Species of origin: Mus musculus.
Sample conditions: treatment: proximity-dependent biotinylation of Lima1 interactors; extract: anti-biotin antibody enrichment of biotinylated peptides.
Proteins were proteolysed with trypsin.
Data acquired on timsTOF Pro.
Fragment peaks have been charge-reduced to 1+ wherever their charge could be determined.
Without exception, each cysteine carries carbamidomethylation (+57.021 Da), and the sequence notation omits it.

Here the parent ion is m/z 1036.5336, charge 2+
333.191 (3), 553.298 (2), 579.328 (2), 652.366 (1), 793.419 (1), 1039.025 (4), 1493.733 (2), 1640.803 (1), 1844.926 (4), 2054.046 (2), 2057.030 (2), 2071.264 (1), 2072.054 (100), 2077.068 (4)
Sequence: VGAPVEVTHNFQVDFVWK [highly likely, 90%]
Mods: none; Mass error: -0.0 ppm; Matched intensity: 90%; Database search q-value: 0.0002; Source protein: Regulator of nonsense transcripts 1 (Upf1, Q9EPU0); Position in protein: 405-422; Species: Mus musculus; Termini: one end was not made by the enzyme
Peak annotations:
* 333.191 = y2 +WK
* 579.328 = y4 +FV
* 793.419 = y6 +VD
* 1844.926 = y15
* 553.298 = b6
* 652.366 = b7 +V
* 1493.733 = b14
* 1640.803 = b15 +F
* 2072.054 = p